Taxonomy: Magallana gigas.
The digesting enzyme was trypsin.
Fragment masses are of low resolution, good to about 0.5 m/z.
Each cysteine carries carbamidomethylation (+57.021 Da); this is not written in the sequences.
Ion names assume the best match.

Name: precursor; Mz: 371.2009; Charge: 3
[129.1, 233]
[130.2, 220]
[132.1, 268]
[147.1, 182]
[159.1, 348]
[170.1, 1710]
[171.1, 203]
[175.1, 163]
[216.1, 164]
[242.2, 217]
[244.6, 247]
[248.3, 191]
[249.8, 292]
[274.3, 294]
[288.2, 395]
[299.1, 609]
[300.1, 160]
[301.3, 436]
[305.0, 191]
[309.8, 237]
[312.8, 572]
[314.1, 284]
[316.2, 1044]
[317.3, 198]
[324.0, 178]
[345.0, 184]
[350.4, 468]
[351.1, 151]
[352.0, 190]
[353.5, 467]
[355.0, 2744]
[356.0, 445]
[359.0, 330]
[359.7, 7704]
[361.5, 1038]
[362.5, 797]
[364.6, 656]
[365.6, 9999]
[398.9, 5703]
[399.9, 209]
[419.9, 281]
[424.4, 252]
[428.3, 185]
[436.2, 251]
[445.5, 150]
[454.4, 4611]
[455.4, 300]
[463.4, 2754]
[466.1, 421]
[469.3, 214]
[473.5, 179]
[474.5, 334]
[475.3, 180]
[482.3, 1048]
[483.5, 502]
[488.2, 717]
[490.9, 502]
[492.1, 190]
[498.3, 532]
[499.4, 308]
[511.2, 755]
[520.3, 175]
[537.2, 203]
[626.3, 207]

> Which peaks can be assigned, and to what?
y3 361.5, y4 498.3, y5 626.3, y7²⁺ 398.9, y8²⁺ 463.4, b2 316.2, y8-H2O²⁺ 454.4, b3-H2O 355.0, a2 288.2, prec-H2O³⁺ 365.6, b3-H2O+i 356.0

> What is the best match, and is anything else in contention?
WEGIQHLTK - confident, 99%

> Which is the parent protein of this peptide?
Allene oxide synthase-lipoxygenase protein (A0A8W8LDK4), residues 203 to 211; the same sequence is also encoded elsewhere (other genes: 1).